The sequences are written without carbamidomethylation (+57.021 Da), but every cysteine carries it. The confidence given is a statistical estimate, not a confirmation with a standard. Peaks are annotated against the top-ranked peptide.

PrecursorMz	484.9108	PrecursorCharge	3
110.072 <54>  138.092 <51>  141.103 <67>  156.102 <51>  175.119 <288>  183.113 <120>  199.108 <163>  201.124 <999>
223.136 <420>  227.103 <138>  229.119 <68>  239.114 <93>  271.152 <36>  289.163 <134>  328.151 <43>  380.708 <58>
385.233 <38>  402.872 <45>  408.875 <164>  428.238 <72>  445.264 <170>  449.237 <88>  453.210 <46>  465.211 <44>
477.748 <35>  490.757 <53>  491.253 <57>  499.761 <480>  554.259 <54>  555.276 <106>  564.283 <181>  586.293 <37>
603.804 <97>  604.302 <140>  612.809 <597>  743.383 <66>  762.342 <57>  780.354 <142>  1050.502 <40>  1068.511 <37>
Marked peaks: {"a2": 201.124, "y10^2": 612.809, "y8^2": 499.761, "y3^2": 223.136, "y1": 175.119, "y9^2": 564.283, "y3": 445.264, "y10^3": 408.875, "int. PE-CO": 199.108, "b7": 780.354, "y10-H2O^2 M+1": 604.302, "int. PE": 227.103, "y9-H2O^2": 555.276, "y10-H2O^2": 603.804, "int. TH": 239.114, "y7^2": 449.237, "y3-NH3": 428.238, "b2": 229.119, "y6-NH3": 743.383, "y6^2": 380.708, "y8-NH3^2": 491.253, "b7-H2O": 762.342, "H immonium": 110.072, "y8-H2O^2": 490.757, "int. HSLD": 453.210, "int. PETH": 465.211, "int. PET": 328.151, "int. NR": 271.152}
Best hit: DLPETHSLDNRR
Probability: 99%
PTMs: none
Chemical formula: C59H97N21O22
Calculated mass: 1451.7117 Da
Error: -0.8 ppm
Intensity explained: 87%
Cleavages seen: 8 of 11
From protein: Interferon alpha-1/13 (IFNA1, P01562)
Taxon: Homo sapiens
Neutral mass: 1451.711 Da
Order not shown by the fragments: D1-L2, L8-D9, N10-R11

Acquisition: Derived from Homo sapiens. Precursor fragmentation: HCD.